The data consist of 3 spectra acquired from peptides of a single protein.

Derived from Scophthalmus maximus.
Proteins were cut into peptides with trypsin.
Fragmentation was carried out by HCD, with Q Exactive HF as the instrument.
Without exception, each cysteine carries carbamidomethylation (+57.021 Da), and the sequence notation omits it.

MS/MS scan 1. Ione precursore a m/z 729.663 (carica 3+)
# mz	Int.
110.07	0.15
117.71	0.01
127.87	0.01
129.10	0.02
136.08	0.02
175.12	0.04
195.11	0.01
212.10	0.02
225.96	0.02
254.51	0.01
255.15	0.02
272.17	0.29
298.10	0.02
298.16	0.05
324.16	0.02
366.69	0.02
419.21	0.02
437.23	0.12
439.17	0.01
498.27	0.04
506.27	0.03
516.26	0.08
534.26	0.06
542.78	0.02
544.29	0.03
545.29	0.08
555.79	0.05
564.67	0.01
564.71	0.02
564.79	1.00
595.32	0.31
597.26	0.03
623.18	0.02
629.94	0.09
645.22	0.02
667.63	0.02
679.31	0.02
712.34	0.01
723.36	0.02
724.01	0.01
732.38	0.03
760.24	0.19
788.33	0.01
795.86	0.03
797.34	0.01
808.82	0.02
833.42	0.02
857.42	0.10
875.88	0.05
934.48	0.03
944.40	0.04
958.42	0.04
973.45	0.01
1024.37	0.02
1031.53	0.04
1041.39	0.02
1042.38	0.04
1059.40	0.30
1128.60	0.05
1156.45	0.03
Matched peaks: {"175.12": "y1+ +R", "272.17": "y2+ +P", "498.27": "y4+ +PE", "595.32": "y5+ +P", "298.16": "y5++", "732.38": "y6+ +H", "366.69": "y6++", "833.42": "y7+ +T", "934.48": "y8+ +T", "1031.53": "y9+ +P", "516.26": "y9++", "1128.60": "y10+ +P", "564.79": "y10++", "795.86": "y14++", "875.88": "y15++ +C", "944.40": "y16++ +H", "629.94": "y16+++", "667.63": "y17+++ +L", "437.23": "b3+ +WLH", "597.26": "b4+ +C", "1059.40": "b8+", "1156.45": "b9+ +P", "958.42": "b16++", "255.15": "y2-NH3+", "555.79": "y10-H2O++", "419.21": "b3-H2O+", "1041.39": "b8-H2O+", "195.11": "internal-PP", "298.10": "internal-HC", "324.16": "internal-PPE", "534.26": "internal-PPTTH", "110.07": "immonium H"}
Rank 1: WLHCMTDDPPTTHPPEPR
How sure: firm, 99%
Alternatives: none

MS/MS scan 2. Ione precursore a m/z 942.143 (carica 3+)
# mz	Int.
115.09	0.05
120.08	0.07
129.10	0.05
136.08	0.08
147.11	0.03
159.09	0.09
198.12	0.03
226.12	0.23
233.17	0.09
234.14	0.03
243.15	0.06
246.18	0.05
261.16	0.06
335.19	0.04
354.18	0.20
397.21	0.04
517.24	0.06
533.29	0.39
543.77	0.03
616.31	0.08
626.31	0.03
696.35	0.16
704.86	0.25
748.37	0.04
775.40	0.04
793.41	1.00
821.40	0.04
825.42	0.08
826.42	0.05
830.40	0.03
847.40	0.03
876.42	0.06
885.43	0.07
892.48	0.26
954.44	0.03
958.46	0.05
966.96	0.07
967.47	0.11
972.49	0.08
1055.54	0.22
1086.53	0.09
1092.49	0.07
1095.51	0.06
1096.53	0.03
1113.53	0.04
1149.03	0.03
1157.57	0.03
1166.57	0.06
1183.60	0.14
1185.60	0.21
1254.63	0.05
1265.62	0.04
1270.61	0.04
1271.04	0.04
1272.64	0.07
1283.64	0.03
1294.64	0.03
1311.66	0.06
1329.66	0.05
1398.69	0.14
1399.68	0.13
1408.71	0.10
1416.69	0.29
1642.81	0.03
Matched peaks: {"147.11": "y1+ +K", "234.14": "y2+ +S", "335.19": "y3+ +T", "533.29": "y5+ +PT", "696.35": "y6+ +Y", "793.41": "y7+ +P", "397.21": "y7++", "892.48": "y8+ +V", "1055.54": "y9+ +Y", "1183.60": "y10+ +Q", "1311.66": "y11+ +Q", "1408.71": "y12+ +P", "704.86": "y12++", "748.37": "y13++ +S", "261.16": "b2+ +FL", "825.42": "b7+", "972.49": "b8+ +F", "1086.53": "b9+ +N", "543.77": "b9++", "1185.60": "b10+ +V", "1272.64": "b11+ +S", "1329.66": "b12+ +G", "1416.69": "b13+ +S", "821.40": "b15++ +PQ", "885.43": "b16++ +Q", "966.96": "b17++ +Y", "129.10": "y1-H2O+", "159.09": "y3-H2O++", "775.40": "y7-H2O+", "1166.57": "y10-NH3+", "1294.64": "y11-NH3+", "243.15": "b2-H2O+", "1254.63": "b11-H2O+", "1398.69": "b13-H2O+", "1399.68": "b13-NH3+", "876.42": "b16-H2O++", "958.46": "b17-NH3++", "233.17": "a2+", "198.12": "internal-PQ-CO", "226.12": "internal-PQ", "354.18": "internal-PQQ", "517.24": "internal-PQQY", "616.31": "internal-PQQYV", "120.08": "immonium F", "136.08": "immonium Y", "967.47": "b17++ isotope"}
Rank 1: FLAEVHQFNVSGSPQQYVPYPTTSK
How sure: good, 90%
Alternatives: none

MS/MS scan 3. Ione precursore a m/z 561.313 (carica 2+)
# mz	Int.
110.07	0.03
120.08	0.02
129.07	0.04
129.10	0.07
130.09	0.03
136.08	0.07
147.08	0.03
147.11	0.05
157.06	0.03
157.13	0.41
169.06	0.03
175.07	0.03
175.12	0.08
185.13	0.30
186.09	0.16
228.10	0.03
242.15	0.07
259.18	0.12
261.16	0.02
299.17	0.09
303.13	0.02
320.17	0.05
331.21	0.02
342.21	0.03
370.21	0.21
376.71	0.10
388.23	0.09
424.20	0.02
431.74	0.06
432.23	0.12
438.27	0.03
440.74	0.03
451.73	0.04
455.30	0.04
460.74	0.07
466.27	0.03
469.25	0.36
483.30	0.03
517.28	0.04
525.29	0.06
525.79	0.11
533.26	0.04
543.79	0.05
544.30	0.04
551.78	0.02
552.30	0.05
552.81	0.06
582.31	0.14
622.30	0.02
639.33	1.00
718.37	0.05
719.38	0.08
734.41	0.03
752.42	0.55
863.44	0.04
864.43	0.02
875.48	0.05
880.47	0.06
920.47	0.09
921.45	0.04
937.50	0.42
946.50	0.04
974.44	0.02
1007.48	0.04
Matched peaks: {"175.12": "y1+ +R", "331.21": "y3+ +GV", "388.23": "y4+ +G", "525.29": "y5+ +H", "582.31": "y6+ +G", "639.33": "y7+ +G", "320.17": "y7++", "752.42": "y8+ +I", "376.71": "y8++", "880.47": "y9+ +Q", "440.74": "y9++", "937.50": "y10+ +G", "469.25": "y10++", "525.79": "y11++ +L", "185.13": "b2+ +AL", "242.15": "b3+ +G", "370.21": "b4+ +Q", "483.30": "b5+ +I", "622.30": "y7-NH3+", "863.44": "y9-NH3+", "432.23": "y9-NH3++", "920.47": "y10-NH3+", "460.74": "y10-NH3++", "517.28": "y11-NH3++", "466.27": "b5-NH3+", "157.13": "a2+", "342.21": "a4+", "455.30": "a5+", "186.09": "internal-GQ", "299.17": "internal-LGQ", "110.07": "immonium H"}
Rank 1: ALGQIGGHGGVR
How sure: firm, 99%
Alternatives: none

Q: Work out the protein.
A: NADH dehydrogenase [ubiquinone] 1 alpha subcomplex subunit 12 (NDUFA12, A0A2U9B395).

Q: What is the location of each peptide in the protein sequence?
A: ALGQIGGHGGVR (11-22), WLHCMTDDPPTTHPPEPR (91-108), FLAEVHQFNVSGSPQQYVPYPTTSK (110-134).

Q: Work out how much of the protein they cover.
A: 55 of 147 residues covered (37%).